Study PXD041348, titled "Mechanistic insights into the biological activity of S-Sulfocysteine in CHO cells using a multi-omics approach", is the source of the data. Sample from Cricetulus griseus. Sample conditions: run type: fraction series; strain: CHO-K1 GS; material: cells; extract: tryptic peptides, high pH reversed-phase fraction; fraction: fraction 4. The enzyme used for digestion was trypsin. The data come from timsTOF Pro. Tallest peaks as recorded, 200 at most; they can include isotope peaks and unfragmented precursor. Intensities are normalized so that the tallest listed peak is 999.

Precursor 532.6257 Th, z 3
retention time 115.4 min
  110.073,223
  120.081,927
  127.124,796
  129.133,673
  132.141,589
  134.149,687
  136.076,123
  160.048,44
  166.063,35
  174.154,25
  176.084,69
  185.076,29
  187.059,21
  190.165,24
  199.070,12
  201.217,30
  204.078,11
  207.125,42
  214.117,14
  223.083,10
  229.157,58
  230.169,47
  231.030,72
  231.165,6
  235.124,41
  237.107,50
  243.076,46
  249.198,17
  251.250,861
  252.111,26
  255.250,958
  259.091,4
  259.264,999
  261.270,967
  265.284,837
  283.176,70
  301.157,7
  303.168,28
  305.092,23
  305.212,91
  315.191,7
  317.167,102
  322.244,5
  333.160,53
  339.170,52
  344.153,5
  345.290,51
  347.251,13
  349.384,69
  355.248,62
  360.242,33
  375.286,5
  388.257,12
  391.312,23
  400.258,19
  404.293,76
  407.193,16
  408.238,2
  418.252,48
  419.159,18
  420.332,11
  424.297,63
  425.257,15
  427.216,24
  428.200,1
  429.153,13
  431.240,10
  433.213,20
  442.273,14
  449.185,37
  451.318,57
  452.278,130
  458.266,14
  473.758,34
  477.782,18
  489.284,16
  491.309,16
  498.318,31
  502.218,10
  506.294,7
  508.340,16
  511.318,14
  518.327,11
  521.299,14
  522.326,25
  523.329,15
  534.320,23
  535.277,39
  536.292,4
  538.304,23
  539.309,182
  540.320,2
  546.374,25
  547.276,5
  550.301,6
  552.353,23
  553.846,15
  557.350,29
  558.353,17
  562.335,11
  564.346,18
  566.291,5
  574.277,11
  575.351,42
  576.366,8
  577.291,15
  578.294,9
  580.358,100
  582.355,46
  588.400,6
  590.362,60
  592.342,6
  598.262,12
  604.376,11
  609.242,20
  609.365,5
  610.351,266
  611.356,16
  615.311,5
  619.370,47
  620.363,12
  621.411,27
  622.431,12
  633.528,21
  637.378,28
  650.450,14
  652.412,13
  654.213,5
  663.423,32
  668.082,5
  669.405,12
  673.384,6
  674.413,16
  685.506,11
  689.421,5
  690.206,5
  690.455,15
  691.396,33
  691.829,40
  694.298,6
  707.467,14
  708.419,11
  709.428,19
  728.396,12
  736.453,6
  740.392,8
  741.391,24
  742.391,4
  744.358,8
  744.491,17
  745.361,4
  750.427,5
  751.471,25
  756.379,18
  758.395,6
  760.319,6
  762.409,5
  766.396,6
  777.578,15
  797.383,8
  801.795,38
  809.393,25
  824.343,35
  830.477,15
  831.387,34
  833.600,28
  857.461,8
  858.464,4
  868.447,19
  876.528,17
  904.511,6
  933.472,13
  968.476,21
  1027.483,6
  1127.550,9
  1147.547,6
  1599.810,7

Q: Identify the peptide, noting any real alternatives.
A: (+304.21)-FSAMFQEK(+304.21) - 98%

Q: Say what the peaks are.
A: 120.081: imm. F; 127.124: reporter ion; 129.133: reporter ion; 132.141: reporter ion; 134.149: reporter ion; 305.212: whole tag; 451.318: y1+; 452.278: b1+; 511.318: a2+; 521.299: b2-H2O+; 539.309: b2+; 580.358: y2+; 582.355: a3+; 592.342: b3-H2O+; 610.351: b3+; 611.356: b3+ 13C; 691.396: y3-NH3+; 708.419: y3+; 741.391: b4+; 742.391: b4+ 13C; 1127.550: b7-H2O+